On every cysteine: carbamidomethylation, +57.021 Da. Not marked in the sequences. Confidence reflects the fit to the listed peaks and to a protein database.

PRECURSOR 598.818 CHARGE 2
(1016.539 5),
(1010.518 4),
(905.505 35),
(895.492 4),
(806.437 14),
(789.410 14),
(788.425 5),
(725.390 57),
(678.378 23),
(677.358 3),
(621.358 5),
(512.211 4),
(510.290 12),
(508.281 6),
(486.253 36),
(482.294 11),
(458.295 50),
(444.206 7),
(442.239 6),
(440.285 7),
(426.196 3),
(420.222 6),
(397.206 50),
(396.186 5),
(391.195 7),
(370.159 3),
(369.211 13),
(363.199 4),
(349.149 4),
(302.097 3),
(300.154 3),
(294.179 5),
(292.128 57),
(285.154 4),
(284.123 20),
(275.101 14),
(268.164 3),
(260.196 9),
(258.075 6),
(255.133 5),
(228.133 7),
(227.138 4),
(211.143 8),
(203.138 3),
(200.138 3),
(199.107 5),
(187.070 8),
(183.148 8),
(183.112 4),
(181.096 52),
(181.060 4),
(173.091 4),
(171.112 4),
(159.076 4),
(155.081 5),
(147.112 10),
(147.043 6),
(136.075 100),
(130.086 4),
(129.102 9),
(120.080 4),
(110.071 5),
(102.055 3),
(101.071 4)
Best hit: YQVQGYPTIK
Confidence in the match: very strong, 99%
Mods: none
Formula: C56H85N13O16
Share of listed intensity explained: 58%
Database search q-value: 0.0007
Protein: protein disulfide-isomerase (LOC116298807, A0A6P8I3T1)
Position in protein: 225-234
Neutral mass: 1195.621 Da
Stretches of unproven order: Y1-Q2, P7-T8
Fragment ions: 101.071 (immonium Q), 129.102 (y1-H2O), 130.086 (y1-NH3), 136.075 (immonium Y), 147.112 (y1), 171.112 (int. PT-CO), 181.096 (int. PT-H2O), 199.107 (int. PT), 200.138 (int. QV-CO), 228.133 (int. QV), 260.196 (y2), 275.101 (b2-NH3), 285.154 (int. VQG), 292.128 (b2), 349.149 (int. QGY), 363.199 (a3), 391.195 (b3), 440.285 (y4-H2O), 458.295 (y4), 508.281 (y9-H2O²⁺), 621.358 (y5), 678.378 (y6), 788.425 (y7-H2O), 789.410 (y7-NH3), 806.437 (y7), 905.505 (y8), 1016.539 (y9-NH3)

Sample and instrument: Sample origin: Actinia fragacea. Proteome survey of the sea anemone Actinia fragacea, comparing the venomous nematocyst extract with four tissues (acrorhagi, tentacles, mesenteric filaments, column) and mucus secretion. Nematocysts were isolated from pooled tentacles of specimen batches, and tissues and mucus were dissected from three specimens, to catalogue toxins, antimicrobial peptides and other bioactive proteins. Experimental condition: extract: SDT buffer protein extract, trypsin digest. Digested with trypsin. The instrument in this experiment was Q Exactive HF; ions were fragmented by HCD.